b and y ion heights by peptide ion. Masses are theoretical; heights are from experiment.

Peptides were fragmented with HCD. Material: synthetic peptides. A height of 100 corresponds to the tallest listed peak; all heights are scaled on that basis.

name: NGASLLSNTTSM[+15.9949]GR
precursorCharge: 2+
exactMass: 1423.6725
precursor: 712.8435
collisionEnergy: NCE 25
mz: [172.072,175.119,232.140,243.109,330.141,379.176,443.225,466.208,491.735,548.277,556.309,567.255,591.793,627.311,643.341,655.822,668.303,757.384,782.346,858.432,869.378,959.479,982.462,1095.546,1182.578,1193.547,1250.568,1253.615]
abundance: [12,1,6,28,17,5,14,10,2,3,13,11,4,3,4,2,12,1,27,3,100,2,64,20,35,1,1,2]
label: ["b2+","y1+","y2+","b3+","b4+","y3+","b5+","y4+","y9++","y10++","b6+","y5+","y11++","y12++","b7+","y13++","y6+","b8+","y7+","b9+","y8+","b10+","y9+","y10+","y11+","b12+","b13+","y12+"]

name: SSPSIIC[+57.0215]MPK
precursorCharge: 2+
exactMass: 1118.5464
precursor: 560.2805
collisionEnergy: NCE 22
mz: [147.113,175.071,244.166,272.124,359.156,375.206,472.240,473.248,516.764,535.237,585.324,648.321,745.355,761.405,848.437,876.395,945.490,973.448,1032.522]
abundance: [1,4,1,1,1,1,1,100,2,2,1,5,1,2,2,1,6,1,1]
label: ["y1+","b2+","y2+","b3+","b4+","y3+","b5+","y8++","y9++","y4+","b6+","y5+","b7+","y6+","y7+","b8+","y8+","b9+","y9+"]

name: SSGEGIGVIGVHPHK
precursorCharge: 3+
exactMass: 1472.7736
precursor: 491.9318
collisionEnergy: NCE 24
mz: [147.113,175.071,191.116,232.093,259.645,284.172,337.690,361.135,381.224,394.232,418.157,443.767,472.277,518.283,528.819,531.241,557.330,617.352,621.851,650.362,664.341,674.373,687.331,693.878,787.457,886.526,943.547,1113.653]
abundance: [5,34,1,4,1,2,2,7,13,7,1,2,31,5,7,2,52,3,13,100,1,20,3,17,15,2,9,1]
label: ["y1+","b2+","y3++","b3+","y4++","y2+","y6++","b4+","y3+","y7++","b5+","y8++","y9++","y4+","y10++","b6+","y11++","y5+","y12++","y13++","b14++","y6+","b8+","y14++","y7+","y8+","y9+","y11+"]

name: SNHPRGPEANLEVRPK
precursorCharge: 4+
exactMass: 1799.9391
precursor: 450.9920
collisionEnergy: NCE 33
mz: [147.113,202.082,244.166,250.171,296.651,339.141,371.235,373.688,400.267,438.210,473.728,488.276,499.335,519.934,528.296,530.750,533.962,552.285,571.976,587.292,628.378,649.316,651.813,731.910,741.462,1060.492]
abundance: [19,8,10,16,2,20,17,3,16,24,36,12,79,5,13,100,17,4,3,15,41,3,4,10,7,5]
label: ["y1+","b2+","y2+","y4++","b5++","b3+","y6++","b7++","y3+","b8++","b9++","y13+++","y4+","b14+++","y9++","b10++","y14+++","b15+++","y15+++","b11++","y5+","b6+","b12++","y13++","y6+","b10+"]

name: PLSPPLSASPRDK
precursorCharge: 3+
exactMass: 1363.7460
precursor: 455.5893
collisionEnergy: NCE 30
mz: [147.113,211.144,258.150,298.176,301.666,337.185,380.701,395.229,418.241,437.243,485.769,492.282,515.294,534.296,577.812,602.326,605.366,609.828,634.354,673.363,692.398,760.395,763.435,873.479,970.532,1067.584]
abundance: [7,29,4,14,7,6,13,22,1,2,17,9,25,100,73,23,10,2,12,18,4,35,1,5,17,1]
label: ["y1+","b2+","y4++","b3+","y5++","y6++","y7++","b4+","y3+","y8++","y9++","b5+","y4+","y10++","y11++","y5+","b6+","b12++","y12++","y6+","b7+","y7+","b8+","y8+","y9+","y10+"]

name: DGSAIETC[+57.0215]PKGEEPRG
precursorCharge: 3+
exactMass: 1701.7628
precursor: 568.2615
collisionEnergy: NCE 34
mz: [173.056,260.088,329.193,331.125,386.701,435.227,444.209,458.236,515.243,565.767,630.288,644.300,686.830,722.348,765.865,772.395,869.448,1029.478,1130.526]
abundance: [34,32,68,64,10,30,7,72,34,72,100,40,99,43,11,7,61,8,10]
label: ["b2+","b3+","y3+","b4+","y7++","y8++","b5+","y4+","y9++","y10++","y11++","y6+","y12++","y13++","y14++","y7+","y8+","y9+","y10+"]

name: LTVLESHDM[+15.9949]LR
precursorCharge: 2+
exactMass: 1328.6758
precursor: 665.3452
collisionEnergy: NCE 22
mz: [175.119,215.139,288.203,314.207,427.292,435.238,452.203,508.745,550.265,556.334,558.279,608.803,687.324,774.356,780.425,895.452,903.399,1016.483,1042.487,1115.551,1155.571]
abundance: [14,17,5,15,17,14,8,49,20,16,100,39,24,68,12,19,65,36,6,13,5]
label: ["y1+","b2+","y2+","b3+","b4+","y3+","y7++","y8++","y4+","b5+","y9++","y10++","y5+","y6+","b7+","b8+","y7+","y8+","b9+","y9+","b10+"]

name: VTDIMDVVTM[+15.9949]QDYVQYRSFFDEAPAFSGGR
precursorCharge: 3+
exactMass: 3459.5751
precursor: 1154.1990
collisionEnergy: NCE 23
mz: [201.123,289.162,316.150,376.194,429.234,560.275,675.302,691.352,762.389,772.368,774.370,853.900,873.439,891.432,917.929,967.463,974.486,1006.459,1048.995,1106.508,1121.522,1170.538,1228.069,1244.055,1249.580,1294.579,1344.113,1385.622,1393.648,1451.161,1516.681,1626.739]
abundance: [8,3,26,6,27,17,32,23,8,20,44,16,35,11,31,14,7,7,19,15,11,22,4,31,4,100,78,6,24,52,36,4]
label: ["b2+","y3+","b3+","y4+","b4+","b5+","b6+","y7+","y8+","y14++","b7+","y15++","b8+","y9+","y16++","y17++","b9+","y10+","y18++","y19++","b10+","y20++","b20++","y21++","b11+","y22++","y23++","b23++","y24++","y25++","y26++","b14+"]

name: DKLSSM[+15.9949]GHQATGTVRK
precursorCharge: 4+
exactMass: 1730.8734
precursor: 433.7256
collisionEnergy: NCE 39
mz: [147.113,201.645,244.129,252.169,280.679,303.214,331.203,333.189,357.213,366.722,402.282,430.219,430.751,436.700,444.245,459.230,477.230,499.281,500.729,503.330,527.791,531.277,536.248,560.352,601.309,615.283,644.825,661.399,688.341,732.436,735.334,860.495,872.393,997.554,1054.575]
abundance: [21,3,47,21,9,31,11,5,32,2,60,2,4,6,8,3,7,22,12,35,22,6,5,100,10,6,14,55,17,58,2,47,6,2,5]
label: ["y1+","y3++","b2+","y4++","y5++","y2+","y6++","y9+++","b3+","y7++","y3+","y12+++","y8++","b8++","b4+","y13+++","b14+++","y9++","b9++","y4+","y10++","b5+","b10++","y5+","y11++","b12++","y12++","y6+","y13++","y7+","b7+","y8+","b8+","y9+","y10+"]

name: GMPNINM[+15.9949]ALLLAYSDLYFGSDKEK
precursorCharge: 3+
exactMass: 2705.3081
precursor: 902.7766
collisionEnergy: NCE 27
mz: [147.113,404.250,487.235,543.777,663.331,810.399,874.941,931.483,967.001,973.463,1086.547,1097.540,1201.573,1211.104,1259.630,1288.606,1451.669,1522.706]
abundance: [50,27,26,36,76,100,54,31,59,69,64,43,33,24,25,66,56,69]
label: ["y1+","y3+","y8++","y9++","y6+","y7+","y15++","y16++","y17++","y8+","y9+","y19++","y10+","y21++","y22++","y11+","y12+","y13+"]